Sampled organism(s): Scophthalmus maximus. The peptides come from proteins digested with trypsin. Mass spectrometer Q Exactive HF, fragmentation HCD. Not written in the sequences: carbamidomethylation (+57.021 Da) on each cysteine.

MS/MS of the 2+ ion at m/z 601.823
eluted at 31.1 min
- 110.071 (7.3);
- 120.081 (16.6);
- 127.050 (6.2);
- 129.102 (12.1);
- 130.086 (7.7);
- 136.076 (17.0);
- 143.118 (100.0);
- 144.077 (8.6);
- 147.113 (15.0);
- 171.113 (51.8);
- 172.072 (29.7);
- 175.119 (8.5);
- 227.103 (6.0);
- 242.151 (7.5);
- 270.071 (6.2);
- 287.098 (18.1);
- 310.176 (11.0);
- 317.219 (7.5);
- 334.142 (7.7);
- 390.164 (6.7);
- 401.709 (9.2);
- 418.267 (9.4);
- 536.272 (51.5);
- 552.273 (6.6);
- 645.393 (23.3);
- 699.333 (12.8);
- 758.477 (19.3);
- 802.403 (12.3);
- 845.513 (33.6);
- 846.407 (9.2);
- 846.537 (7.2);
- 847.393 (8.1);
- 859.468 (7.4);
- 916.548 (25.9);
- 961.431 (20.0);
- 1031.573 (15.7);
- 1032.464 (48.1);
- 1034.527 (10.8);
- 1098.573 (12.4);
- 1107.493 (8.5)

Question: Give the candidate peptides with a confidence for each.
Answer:
#1 NGDASINLTGLK: very strong, 99%

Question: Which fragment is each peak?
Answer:
845.513 y8
172.072 b2
916.548 y9
645.393 y6
758.477 y7
287.098 b3
1031.573 y10
147.113 y1
129.102 y1-H2O
418.267 y4
144.077 a2
130.086 y1-NH3
317.219 y3
270.071 b3-NH3
Probably mixed in: AVADFYPEYK, 2+, precursor 601.79. Ions: b2 171.113, b3 242.151, y2 310.176, y4 536.272, y5 699.333, y6 846.407, y7 961.431, y8 1032.464